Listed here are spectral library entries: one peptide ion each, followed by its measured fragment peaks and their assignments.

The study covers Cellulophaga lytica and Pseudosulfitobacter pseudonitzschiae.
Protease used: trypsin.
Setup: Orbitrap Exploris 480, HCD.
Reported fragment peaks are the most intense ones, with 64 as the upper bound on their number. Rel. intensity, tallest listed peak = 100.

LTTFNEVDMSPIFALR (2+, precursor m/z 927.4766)
120.081 16 immonium F
129.103 4
136.076 11
175.119 8 y1
183.113 4
197.130 6 b2-H2O
201.124 7 int. EV-CO
215.139 6 b2
221.128 8 int. TF-CO
229.119 4 int. EV
244.093 8 int. NE
244.166 10
249.125 5 int. TF
262.119 6 int. FN
280.166 9
288.204 7 y2
298.139 4
298.177 25 b3-H2O
312.156 4
313.154 5
316.186 4 b3
330.172 4
332.160 4
343.161 4 int. NEV
345.156 4 int. TFN-H2O
359.240 10 y3
363.168 5 int. TFN
391.162 6 int. FNE
417.252 4
445.244 5 b4-H2O
460.218 4
461.205 7
464.213 5 int. TTFN
465.772 3
466.273 4
492.208 6 int. TFNE
506.310 10 y4
514.265 5
542.260 4
560.270 12 b5-NH3
574.286 11
575.282 4
593.256 5
643.317 5
661.318 5
671.297 4
687.372 6
688.365 7
689.315 7 b6-NH3
706.342 9 b6
716.446 40 y6
803.479 37 y7
930.537 11
931.540 14
934.520 36 y8
1049.545 100 y9
1130.632 8
1148.614 70 y10
1259.648 4 y11-H2O
1277.657 32 y11
1374.675 5 y12-NH3
1391.705 38 y12
1538.777 10 y13
1639.833 4
Estimated probability: 0.99

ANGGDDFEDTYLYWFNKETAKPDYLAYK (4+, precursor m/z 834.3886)
120.081 45 immonium F
129.102 38 y1-H2O
130.087 12 y1-NH3
136.076 88 immonium Y
141.066 33
147.113 20 y1
158.093 13 a2
159.093 20 immonium W
169.061 32 b2-NH3
186.087 57 b2
230.077 13 int. GGD
235.108 25 int. AY
255.109 13
263.103 14 int. DF
277.119 12 int. FE
277.157 15 int. YL
283.105 18 b4-NH3
310.177 12 y2
345.105 15 int. GGDD
350.145 11
392.147 12 int. DFE
398.134 18 b5-NH3
435.227 13 y7++
499.276 12 y8++
513.156 13 b6-NH3
625.317 12 y15+++
657.371 13 y5
680.014 13
688.349 10
691.363 11
723.340 10 int. PDYLAY
770.910 15 y13++
772.066 20
808.377 17
816.432 15
843.751 14 y20+++
844.091 24 y20+++ isotope
844.441 55 y14++
869.447 68 y7
881.101 12
886.766 20 y21+++
935.792 23 y22+++
937.475 83 y15++
969.459 13
974.464 19
998.530 15
1019.020 69 y16++
1019.513 100 y16++ isotope
1031.497 11 y25+++
1044.824 15
1050.833 21
1075.550 66 y17++
1157.100 46 y18++
1158.071 14
1169.636 24 y10
1189.620 12
1207.616 22 y19++
1208.094 40
1265.127 35 y20++
1298.652 13 y11
1320.656 14 y21-H2O++
1329.660 34 y21++
1331.136 14
1461.703 13
Estimated probability: 0.99

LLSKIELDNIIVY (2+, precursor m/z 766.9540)
104.053 2
114.069 4
120.081 4
126.634 3
129.102 8
136.076 8 immonium Y
173.129 3 int. LS-CO
182.081 16 y1
185.164 13 int. IV-CO
199.181 16 a2
200.139 3 int. NI-CO
201.125 4 int. LS
213.160 13 int. IV
215.139 3
216.136 4 int. SK
227.176 15 b2
228.134 2 int. NI
281.150 43 y2
314.210 3 b3
341.216 2 int. NII
343.162 5 int. LDN
442.305 2 b4
456.248 4 int. LDNI
457.261 2
504.791 4 b9-H2O++
505.290 5
513.795 29 b9++
537.376 3 b5-H2O
547.832 8
555.392 9 b5
556.338 16
570.335 20 b10++
585.287 3
684.430 10 b6
686.372 3
698.381 4
784.443 3
797.515 10 b7
800.417 15
858.407 3
858.893 2
878.464 3
885.514 2
894.548 3
895.514 2 b8-NH3
896.481 7
912.543 17 b8
913.514 19
944.996 3
991.556 4
998.597 3
1008.575 7 b9-H2O
1009.567 12 b9-NH3
1026.583 100 b9
1026.860 3
1094.653 4
1104.636 3
1111.669 9 a10
1121.655 7 b10-H2O
1122.647 12 b10-NH3
1139.667 74 b10
1235.738 5 b11-NH3
1238.693 2
1252.748 16 b11
Estimated probability: 0.99